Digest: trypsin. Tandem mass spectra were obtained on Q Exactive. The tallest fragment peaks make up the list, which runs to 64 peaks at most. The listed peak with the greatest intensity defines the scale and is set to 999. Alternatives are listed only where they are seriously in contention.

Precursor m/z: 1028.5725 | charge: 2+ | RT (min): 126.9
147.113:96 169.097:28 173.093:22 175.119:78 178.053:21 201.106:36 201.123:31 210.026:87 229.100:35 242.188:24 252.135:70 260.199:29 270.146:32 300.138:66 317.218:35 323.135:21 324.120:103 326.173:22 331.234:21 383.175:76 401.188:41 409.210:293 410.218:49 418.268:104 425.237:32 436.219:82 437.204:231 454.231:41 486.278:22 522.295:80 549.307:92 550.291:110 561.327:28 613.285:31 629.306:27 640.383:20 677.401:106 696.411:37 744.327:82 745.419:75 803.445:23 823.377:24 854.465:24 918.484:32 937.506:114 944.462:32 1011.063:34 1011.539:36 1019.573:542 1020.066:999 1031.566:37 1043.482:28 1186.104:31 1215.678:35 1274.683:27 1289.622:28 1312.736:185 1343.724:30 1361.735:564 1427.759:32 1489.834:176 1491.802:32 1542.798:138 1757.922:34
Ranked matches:
* QPDLIKPVLDAFTAETGIK	probable
Calculated mass: 2055.1252 Da; Precursor error: +2.5 ppm; Intensity explained: 63%; Cleavages seen: 8 of 18; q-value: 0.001
Ion assignments: 147.113 (y(1)), 173.093 (int(TA)), 242.188 (y(2)-H2O), 260.199 (y(2)), 317.218 (y(3)), 323.135 (b(3)-H2O), 324.120 (b(3)-NH3), 326.173 (int(PDL)), 418.268 (y(4)), 436.219 (b(4)-H2O), 437.204 (b(4)-NH3), 454.231 (b(4)), 549.307 (b(5)-H2O), 550.291 (b(5)-NH3), 677.401 (b(6)-H2O), 745.419 (y(14)++), 937.506 (y(9)), 1019.573 (parent-H2O++), 1020.066 (parent-NH3++), 1343.724 (y(13)-H2O), 1361.735 (y(13)), 1489.834 (y(14)), 1491.802 (b(14)-H2O)
Probable second peptide in the scan: MPATIDDPAILDEITEALK, charge 2, m/z 1028.53; its peaks: 229.100 (b(2)), 300.138 (b(3)), 331.234 (y(3)), 401.188 (b(4)), 561.327 (y(5)), 744.327 (b(7)), 918.484 (y(8)), 1031.566 (y(9)), 1215.678 (y(11)), 1312.736 (y(12)), 1427.759 (y(13)), 1542.798 (y(14))